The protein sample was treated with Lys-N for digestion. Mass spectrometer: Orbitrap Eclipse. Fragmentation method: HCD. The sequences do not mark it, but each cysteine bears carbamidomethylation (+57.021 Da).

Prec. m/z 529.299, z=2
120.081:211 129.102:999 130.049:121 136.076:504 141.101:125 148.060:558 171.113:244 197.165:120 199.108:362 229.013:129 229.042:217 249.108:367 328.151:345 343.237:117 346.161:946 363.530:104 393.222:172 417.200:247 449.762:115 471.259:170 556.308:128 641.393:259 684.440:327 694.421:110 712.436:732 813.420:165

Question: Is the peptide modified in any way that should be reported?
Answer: No, none.

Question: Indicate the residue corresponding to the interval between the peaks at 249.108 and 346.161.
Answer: It works out to 97.053, which fits proline (P) (residue mass 97.053).

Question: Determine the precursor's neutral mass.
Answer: Multiplying (m/z − 1.00728) by 2 gives a neutral mass of 1056.583 Da.

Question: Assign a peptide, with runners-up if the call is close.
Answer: KITIGQAPTE (high)

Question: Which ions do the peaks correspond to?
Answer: y3 346.161 | b7 712.436 | y1 148.060 | y2 249.108 | PT internal 199.108 | y3-H2O 328.151 | a7 684.440 | b6 641.393 | y4 417.200 | IG internal 171.113 | y1-H2O 130.049 | b3 343.237 | b7-H2O 694.421

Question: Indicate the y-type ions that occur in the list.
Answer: y1, y2, y3 and y4.

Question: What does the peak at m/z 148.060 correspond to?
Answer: Ion y1 is the peak at m/z 148.060: the last residue (E), charge 1+.

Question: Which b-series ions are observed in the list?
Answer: b3, b6 and b7.